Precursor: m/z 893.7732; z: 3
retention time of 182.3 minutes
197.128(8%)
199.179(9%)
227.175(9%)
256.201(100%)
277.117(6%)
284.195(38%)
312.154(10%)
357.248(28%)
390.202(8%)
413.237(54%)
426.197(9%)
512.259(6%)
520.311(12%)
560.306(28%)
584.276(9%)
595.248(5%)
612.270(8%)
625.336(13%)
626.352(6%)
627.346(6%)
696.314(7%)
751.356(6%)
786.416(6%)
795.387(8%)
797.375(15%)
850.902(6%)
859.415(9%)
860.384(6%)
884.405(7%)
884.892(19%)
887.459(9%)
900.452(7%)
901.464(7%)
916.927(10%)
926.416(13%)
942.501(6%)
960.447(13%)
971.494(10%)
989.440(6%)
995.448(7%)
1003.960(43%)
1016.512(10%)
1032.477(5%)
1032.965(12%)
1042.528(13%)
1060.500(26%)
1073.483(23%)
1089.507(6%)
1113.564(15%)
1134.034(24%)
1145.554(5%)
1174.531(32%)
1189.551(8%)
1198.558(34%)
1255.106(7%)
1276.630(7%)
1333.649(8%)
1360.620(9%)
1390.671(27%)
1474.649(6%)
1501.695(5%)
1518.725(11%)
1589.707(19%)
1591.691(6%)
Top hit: (cam)-LLEFLSSDQAQGGYAAANHEYPLK (0.85) / none of these (0.15)
Mass error: +0.0 ppm; Intensity explained: 65%; Bond coverage: 20 of 23; Order taken from the database: H19-E20, P22-K24
Fragment matches:
mz,ion
256.20,a2
277.12,EF internal
284.20,b2
357.25,y3
390.20,LEF internal
413.24,b3
520.31,y4
560.31,b4
751.36,y14-NH3++
786.42,y6
795.39,y15++
850.90,y16-NH3++
859.42,y16++
900.45,y7
901.46,y7 iso1
916.93,y17++
960.45,y18++
971.49,y8
995.45,y19-NH3++
1003.96,y19++
1042.53,y9
1060.50,y20++
1113.56,y10
1134.03,y21++
1189.55,y22-H2O++
1198.56,y22++
1255.11,y23++
1276.63,y11
1333.65,y12
1390.67,y13
1501.70,y14-NH3
1518.73,y14

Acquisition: Sample details: organism: Synechococcus; treatment: cyanophage infection. The protease here was trypsin. The mass spectrometer used was Q Exactive, with HCD as the fragmentation method.